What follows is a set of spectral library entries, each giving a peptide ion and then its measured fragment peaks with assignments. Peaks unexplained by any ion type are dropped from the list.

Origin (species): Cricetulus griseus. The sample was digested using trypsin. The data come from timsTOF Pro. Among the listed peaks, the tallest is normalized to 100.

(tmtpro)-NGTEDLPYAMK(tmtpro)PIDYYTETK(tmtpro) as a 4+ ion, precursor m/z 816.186
- 136.076;30 imm(Y)
- 326.172;5 DLP internal
- 451.321;13 y1
- 476.279;5 b2
- 552.364;18 y2
- 577.326;10 b3
- 635.386;12 AMK(tmtpro) internal
- 663.387;9 y3-H2O
- 681.407;11 y3
- 706.371;8 b4
- 782.456;26 y4
- 821.395;100 b5
- 895.506;21 PYAMK(tmtpro) internal
- 934.481;46 b6
- 1031.528;12 b7
- 1810.981;4 b11-H2O
- 1828.976;40 b11
- 2310.241;5 y14-H2O
- 2441.315;4 y15
Estimated probability: 0.99

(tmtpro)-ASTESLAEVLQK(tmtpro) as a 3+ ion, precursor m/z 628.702
- 102.055;10 imm(E)
- 305.215;7 cleaved tag
- 376.254;7 b1
- 445.272;3 b2-H2O
- 451.317;19 y1
- 463.282;12 b2
- 536.340;2 a3
- 546.318;7 b3-H2O
- 562.354;12 y2-NH3
- 564.330;17 b3
- 579.379;25 y2
- 692.460;22 y3
- 693.370;46 b4
- 752.405;8 a5
- 762.395;68 b5-H2O
- 780.405;100 b5
- 791.525;2 y4
- 865.493;6 a6
- 875.477;6 b6-H2O
- 893.488;20 b6
- 964.522;11 b7
- 1065.577;2 a8
- 1093.567;7 b8
Estimated probability: 0.99